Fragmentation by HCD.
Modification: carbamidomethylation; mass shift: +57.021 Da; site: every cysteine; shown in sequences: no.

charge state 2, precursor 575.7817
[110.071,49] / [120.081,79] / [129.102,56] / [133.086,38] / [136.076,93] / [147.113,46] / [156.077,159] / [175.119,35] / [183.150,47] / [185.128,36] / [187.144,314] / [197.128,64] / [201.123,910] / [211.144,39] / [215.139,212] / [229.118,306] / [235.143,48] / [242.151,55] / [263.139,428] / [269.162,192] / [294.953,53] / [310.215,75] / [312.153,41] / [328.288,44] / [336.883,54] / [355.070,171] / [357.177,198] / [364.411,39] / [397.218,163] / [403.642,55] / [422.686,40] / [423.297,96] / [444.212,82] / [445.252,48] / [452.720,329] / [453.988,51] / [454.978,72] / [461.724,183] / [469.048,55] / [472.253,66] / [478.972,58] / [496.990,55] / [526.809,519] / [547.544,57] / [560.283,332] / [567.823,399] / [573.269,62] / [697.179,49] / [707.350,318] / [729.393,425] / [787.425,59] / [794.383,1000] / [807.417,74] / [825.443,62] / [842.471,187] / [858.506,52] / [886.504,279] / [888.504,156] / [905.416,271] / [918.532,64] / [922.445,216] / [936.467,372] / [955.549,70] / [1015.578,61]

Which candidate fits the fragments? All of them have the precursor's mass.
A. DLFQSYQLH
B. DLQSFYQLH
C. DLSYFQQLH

Choose B, DLQSFYQLH.

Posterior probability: 99%
Peak annotations:
  110.07 imm H
  120.08 imm F
  136.08 imm Y
  156.08 y1
  201.12 a2
  229.12 b2
  242.15 int. LQ
  269.16 y2
  357.18 b3
  397.22 y3
  444.21 b4
  452.72 y7-H2O++
  461.72 y7++
  560.28 y4
  573.27 b5-H2O
  707.35 y5
  794.38 y6
  905.42 y7-NH3
  922.45 y7